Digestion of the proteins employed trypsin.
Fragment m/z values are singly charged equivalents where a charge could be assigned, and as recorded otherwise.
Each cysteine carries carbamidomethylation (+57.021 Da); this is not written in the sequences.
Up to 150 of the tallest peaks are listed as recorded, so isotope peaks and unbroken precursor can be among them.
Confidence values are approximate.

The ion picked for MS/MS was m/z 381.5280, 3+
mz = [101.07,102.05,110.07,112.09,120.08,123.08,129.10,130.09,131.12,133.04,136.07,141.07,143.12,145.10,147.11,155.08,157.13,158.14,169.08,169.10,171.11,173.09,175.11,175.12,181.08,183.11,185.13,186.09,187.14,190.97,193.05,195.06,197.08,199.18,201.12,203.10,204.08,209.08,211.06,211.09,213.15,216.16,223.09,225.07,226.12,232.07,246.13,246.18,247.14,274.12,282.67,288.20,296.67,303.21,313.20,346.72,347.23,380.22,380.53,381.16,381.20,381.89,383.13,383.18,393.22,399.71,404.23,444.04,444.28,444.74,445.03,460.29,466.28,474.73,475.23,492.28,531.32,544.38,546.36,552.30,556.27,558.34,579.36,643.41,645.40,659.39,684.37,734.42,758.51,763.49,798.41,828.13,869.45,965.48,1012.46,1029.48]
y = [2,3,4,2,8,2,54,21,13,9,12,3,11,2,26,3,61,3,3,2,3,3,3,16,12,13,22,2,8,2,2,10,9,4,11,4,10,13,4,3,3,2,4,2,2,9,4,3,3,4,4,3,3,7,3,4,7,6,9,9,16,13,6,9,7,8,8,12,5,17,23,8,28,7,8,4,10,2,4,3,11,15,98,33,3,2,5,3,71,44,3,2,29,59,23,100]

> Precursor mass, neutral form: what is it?
Using (m/z − 1.00728) × 3, the mass is 1141.562 Da.

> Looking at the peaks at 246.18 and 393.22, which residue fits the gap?
The gap comes to 147.04. The residue that fits is methionine (M) with oxidation, residue mass 147.04.

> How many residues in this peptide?
The peptide is 9 residues long.

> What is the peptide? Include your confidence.
  ICANKYM[Oxidation]VK (0.99)

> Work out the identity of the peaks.
y(1) +K: 147.11
y(2) +V: 246.18
y(3) +M[Oxidation]: 393.22
y(4) +Y: 556.27
y(5) +K: 684.37
y(6) +N: 798.41
y(6)(2+): 399.71
y(7) +A: 869.45
y(8) +C: 1029.48
b(2) +IC: 274.12
y(1)-H2O: 129.10
y(1)-NH3: 130.09
y(4)-CH4SO: 492.28
y(6)-CH4SO: 734.42
y(8)-CH4SO: 965.48
y(8)-NH3: 1012.46
a(2): 246.13
C(cam) immonium: 133.04
Y immonium: 136.07

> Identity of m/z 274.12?
m/z 274.12 is labelled b(2), which refers to the first 2 residues (IC), charge 1+.